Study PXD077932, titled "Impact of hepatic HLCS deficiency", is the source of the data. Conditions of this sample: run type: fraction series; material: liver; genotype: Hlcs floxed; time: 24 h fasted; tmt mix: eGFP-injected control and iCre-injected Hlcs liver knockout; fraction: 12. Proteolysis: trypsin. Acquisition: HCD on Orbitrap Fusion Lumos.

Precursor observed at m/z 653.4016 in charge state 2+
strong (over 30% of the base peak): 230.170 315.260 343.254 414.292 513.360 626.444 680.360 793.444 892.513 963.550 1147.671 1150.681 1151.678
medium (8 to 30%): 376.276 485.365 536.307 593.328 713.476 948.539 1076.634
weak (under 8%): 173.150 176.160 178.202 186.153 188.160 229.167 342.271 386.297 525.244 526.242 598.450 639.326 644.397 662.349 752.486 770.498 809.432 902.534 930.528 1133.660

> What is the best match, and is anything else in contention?
[TMT6plex]-IAVISGC[Carbamidomethyl]K[TMT6plex]
Est. probability: 0.99
Next best: none found

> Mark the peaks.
{"230.170": "whole tag", "315.260": "a1", "343.254": "b1", "376.276": "y1", "386.297": "a2", "414.292": "b2", "485.365": "a3", "513.360": "b3", "536.307": "y2", "593.328": "y3", "598.450": "a4", "626.444": "b4", "644.397": "precursor-H2O^2", "662.349": "y4-H2O", "680.360": "y4", "713.476": "b5", "752.486": "b6-H2O", "770.498": "b6", "793.444": "y5", "892.513": "y6", "902.534": "a7", "930.528": "b7", "963.550": "y7"}